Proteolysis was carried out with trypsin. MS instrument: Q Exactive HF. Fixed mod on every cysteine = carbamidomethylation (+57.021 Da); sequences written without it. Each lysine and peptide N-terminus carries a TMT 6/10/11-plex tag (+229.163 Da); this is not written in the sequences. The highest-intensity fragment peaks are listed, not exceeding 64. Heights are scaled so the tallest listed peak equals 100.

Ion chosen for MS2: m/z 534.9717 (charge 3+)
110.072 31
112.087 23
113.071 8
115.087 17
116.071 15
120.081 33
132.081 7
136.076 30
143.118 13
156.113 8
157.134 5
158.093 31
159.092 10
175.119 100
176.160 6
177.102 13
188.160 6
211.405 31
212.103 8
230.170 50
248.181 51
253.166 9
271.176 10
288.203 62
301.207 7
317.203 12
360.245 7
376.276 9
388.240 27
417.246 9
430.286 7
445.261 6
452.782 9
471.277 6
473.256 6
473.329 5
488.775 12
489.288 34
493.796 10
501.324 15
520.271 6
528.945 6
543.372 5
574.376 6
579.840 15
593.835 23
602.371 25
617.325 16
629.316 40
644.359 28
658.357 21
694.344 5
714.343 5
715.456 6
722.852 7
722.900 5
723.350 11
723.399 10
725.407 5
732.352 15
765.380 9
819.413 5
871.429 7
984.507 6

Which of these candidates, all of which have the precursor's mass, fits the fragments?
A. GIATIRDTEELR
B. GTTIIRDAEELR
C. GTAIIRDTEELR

Option B.

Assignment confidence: 99%
Fragment ions: 175.119 is y(1); 288.203 is y(2); 230.170 is tag ion; 489.288 is b(3); 158.093 is y(1)-NH3; 388.240 is b(2); 602.371 is b(4); 112.087 is imm R-NH3; 593.835 is b(9)++; 658.357 is b(10)++; 617.325 is y(5); 732.352 is y(6); 493.796 is b(7)++; 271.176 is y(2)-NH3; 417.246 is y(3); 871.429 is y(7)-NH3; 360.245 is a(2); 574.376 is a(4); 984.507 is y(8)-NH3; 715.456 is b(5); 471.277 is b(3)-H2O; 714.343 is y(6)-H2O